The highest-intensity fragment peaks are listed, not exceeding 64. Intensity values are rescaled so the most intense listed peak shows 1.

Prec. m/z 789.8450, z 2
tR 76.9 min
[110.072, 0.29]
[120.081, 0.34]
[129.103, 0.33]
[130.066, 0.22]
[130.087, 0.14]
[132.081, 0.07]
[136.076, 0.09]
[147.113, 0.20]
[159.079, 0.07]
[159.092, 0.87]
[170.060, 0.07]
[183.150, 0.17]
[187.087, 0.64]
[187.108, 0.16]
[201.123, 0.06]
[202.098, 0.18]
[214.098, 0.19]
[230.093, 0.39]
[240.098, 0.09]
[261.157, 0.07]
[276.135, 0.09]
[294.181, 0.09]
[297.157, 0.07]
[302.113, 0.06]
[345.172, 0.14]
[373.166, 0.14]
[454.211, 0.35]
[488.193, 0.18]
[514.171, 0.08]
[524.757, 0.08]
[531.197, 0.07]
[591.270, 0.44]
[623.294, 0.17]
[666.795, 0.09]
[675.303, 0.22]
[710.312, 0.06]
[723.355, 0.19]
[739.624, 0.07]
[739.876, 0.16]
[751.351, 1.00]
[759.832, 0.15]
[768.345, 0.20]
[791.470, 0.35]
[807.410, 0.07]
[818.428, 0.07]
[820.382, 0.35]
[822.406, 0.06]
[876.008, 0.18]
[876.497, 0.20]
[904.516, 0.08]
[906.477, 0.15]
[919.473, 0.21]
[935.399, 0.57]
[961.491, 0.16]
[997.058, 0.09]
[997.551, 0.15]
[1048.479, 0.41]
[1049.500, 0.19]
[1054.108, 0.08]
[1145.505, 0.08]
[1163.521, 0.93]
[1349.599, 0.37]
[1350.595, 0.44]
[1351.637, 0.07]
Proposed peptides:
#1 [Carbamyl]-WWDLDTQHC[Carbamidomethyl]FK, probability 99%
Error: +2.1 ppm | Share of listed intensity explained: 52% | Bonds covered: 9 of 10 | From protein: WD repeat-containing protein 3 (WDR3, Q9UNX4) | Species: Homo sapiens | Precursor neutral mass: 1577.675 Da | Order not fixed by the main ion series: T6-Q7
Annotated peaks: 110.072 -> immonium H; 120.081 -> immonium F; 129.103 -> y1-H2O; 130.087 -> y1-NH3; 147.113 -> y1; 159.092 -> immonium W; 202.098 -> a1; 230.093 -> b1; 294.181 -> y2; 302.113 -> int(WD); 454.211 -> y3; 524.757 -> y8++; 531.197 -> b3; 591.270 -> y4; 666.795 -> y10-NH3++; 675.303 -> y10++; 820.382 -> y6; 935.399 -> y7; 1048.479 -> y8; 1145.505 -> y9-H2O; 1163.521 -> y9; 1349.599 -> y10; 1350.595 -> y10 iso1

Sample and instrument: The sample comes from Homo sapiens. Experimental condition: strain: U2OS; treatment: untreated; time: 0 h; extract: His10-SUMO-2 conjugate purification (denaturing). The proteins were cleaved with trypsin. Fragment ions were generated by HCD.